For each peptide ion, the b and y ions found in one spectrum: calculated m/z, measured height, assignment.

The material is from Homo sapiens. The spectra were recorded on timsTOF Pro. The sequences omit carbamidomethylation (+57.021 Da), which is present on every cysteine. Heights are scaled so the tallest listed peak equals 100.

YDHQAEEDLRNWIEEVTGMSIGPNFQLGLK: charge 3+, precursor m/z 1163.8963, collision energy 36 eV
416.156 61 b3
544.215 18 b4
744.295 43 b6
916.525 57 y8
973.547 85 y9
1014.458 100 b16^2+
1064.982 77 b17^2+
1086.631 13 y10
1159.013 60 b19^2+
1173.663 34 y11
1202.529 30 b20^2+
1287.582 71 b22^2+
1361.725 56 y13

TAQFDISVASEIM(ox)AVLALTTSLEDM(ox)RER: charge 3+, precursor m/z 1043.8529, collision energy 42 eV
448.219 100 b4
563.246 60 b5
607.298 67 y4
676.330 15 b6
1134.564 34 y20^2+

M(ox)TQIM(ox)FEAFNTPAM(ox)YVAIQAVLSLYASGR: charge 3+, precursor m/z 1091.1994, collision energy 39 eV
390.210 89 y4
582.822 89 y11^2+
637.268 98 b5
666.357 52 y6
753.389 100 y7
866.473 34 y8
963.511 71 y18^2+
965.541 62 y9
1036.579 57 y10
1277.721 16 y12